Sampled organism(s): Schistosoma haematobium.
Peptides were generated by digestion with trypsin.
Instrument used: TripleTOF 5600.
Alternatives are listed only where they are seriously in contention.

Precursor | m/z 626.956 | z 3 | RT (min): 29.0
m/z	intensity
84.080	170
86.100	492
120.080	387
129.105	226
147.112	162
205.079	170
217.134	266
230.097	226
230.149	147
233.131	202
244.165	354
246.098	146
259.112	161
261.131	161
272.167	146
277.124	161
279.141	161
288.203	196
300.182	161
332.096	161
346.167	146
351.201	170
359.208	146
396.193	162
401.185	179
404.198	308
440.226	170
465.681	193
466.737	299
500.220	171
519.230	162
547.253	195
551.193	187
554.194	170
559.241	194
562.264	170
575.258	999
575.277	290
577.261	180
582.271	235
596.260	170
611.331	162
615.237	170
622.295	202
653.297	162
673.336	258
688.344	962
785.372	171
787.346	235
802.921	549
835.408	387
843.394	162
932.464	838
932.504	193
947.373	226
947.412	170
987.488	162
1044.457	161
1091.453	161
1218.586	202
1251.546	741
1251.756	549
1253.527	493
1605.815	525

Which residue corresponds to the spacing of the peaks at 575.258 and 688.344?
The gap is 113.086, which matches leucine or isoleucine (L/I), residue mass 113.084.

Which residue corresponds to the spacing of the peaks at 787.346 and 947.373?
Taking the difference yields 160.027, in agreement with cysteine (C) with carbamidomethylation, residue mass 160.031.

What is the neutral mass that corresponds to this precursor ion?
Result 1877.846 Da; calc: (m/z − 1.00728) × 3.

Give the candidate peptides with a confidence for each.
KHEFMNC(+57.02)PFLGNC(+57.02)PK (almost certain, 99%)

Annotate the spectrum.
y5 at 575.258 | y6 at 688.344 | y8 at 932.464 | imm. F at 120.080 | y7 at 835.408 | y2 at 244.165 | y3 at 404.198 | y8^2 at 466.737 | b6 at 787.346 | b7 at 947.373 | b7-NH3^2 at 465.681 | imm. K-NH3 at 84.080 | b9^2 at 596.260 | y1 at 147.112 | b8 at 1044.457

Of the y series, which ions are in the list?
y1, y2, y3, y5, y6, y7 and y8.